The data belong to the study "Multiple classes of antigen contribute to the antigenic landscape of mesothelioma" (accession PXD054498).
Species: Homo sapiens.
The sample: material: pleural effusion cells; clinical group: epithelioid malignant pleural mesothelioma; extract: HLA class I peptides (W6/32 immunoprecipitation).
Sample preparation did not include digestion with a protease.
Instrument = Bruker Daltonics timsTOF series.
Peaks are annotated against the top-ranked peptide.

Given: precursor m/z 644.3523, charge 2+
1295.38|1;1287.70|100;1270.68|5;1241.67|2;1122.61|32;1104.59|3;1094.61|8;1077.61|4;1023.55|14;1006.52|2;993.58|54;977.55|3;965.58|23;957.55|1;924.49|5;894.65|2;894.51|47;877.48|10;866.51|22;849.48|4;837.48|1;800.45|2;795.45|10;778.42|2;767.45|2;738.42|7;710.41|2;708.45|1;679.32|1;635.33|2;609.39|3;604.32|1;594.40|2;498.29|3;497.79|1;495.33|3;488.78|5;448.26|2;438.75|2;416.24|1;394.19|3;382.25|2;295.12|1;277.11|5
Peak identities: 295.12 -> y2 +EF, 394.19 -> y3 +V, 679.32 -> y6 +EGV, 382.25 -> b3 +RPK, 495.33 -> b4 +L, 609.39 -> b5 +N, 738.42 -> b6 +E, 795.45 -> b7 +G, 894.51 -> b8 +V, 993.58 -> b9 +V, 1122.61 -> b10 +E, 277.11 -> y2-H2O, 778.42 -> b7-NH3, 877.48 -> b8-NH3, 438.75 -> b8-H2O(2+), 488.78 -> b9-NH3(2+), 1104.59 -> b10-H2O, 710.41 -> a6, 767.45 -> a7, 866.51 -> a8, 965.58 -> a9, 1094.61 -> a10, 635.33 -> prec-H2O(2+), 1287.70 -> prec
Match: RPKLNEGVVEF
Probability correct: 0.99
Explained intensity: 86%
Cleavages seen: 8 of 10
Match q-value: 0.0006
Neutral mass: 1286.690 Da